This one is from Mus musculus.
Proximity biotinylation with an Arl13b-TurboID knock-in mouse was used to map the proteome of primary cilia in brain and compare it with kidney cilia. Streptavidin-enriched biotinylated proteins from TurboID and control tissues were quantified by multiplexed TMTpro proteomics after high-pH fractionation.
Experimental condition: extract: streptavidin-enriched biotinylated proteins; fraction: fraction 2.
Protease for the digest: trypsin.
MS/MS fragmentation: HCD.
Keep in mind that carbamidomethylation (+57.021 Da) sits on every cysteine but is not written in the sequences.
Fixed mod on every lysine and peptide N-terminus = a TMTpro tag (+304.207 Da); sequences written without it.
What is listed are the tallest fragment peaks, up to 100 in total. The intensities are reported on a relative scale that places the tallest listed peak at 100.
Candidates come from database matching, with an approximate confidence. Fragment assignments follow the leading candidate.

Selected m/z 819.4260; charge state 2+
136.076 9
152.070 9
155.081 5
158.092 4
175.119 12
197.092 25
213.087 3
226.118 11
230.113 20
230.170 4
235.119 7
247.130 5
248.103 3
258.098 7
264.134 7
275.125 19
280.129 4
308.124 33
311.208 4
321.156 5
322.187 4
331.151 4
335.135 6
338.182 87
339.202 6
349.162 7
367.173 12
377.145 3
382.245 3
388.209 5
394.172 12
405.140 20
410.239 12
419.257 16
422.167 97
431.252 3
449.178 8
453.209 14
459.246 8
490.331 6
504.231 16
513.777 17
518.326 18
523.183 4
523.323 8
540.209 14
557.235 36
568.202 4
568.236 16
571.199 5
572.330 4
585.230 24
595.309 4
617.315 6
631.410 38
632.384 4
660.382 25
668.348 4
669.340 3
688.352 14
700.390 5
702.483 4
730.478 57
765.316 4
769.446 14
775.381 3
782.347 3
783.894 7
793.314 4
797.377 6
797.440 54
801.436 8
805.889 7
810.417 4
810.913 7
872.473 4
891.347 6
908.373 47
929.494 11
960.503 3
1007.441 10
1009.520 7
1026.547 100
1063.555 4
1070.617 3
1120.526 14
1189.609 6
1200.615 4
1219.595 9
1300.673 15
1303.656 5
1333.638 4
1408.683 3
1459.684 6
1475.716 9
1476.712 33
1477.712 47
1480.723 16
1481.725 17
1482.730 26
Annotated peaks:
y1: 175.119
y2: 338.182
y3: 453.209
y4: 568.236
y7: 908.373
y8: 1007.441
y9: 1120.526
y10: 1219.595
b1: 419.257
b2: 518.326
b3: 631.410
b4: 730.478
b7: 1070.617
b9: 1300.673
y1-NH3: 158.092
y2-NH3: 321.156
y6-H2O: 793.314
y7-NH3: 891.347
a2: 490.331
a4: 702.483
p-H2O^2: 810.417
p-NH3^2: 810.913
internal PQDDD: 571.199
Y immonium: 136.076
Possible sequences:
1. NVLVPQDDDYR, probability 99%
Chemical formula: C65[13C]7H113N17[15N]2O24
Precursor error: -0.4 ppm
Termini: one end was not made by the enzyme
Stretches of unproven order: P5-D7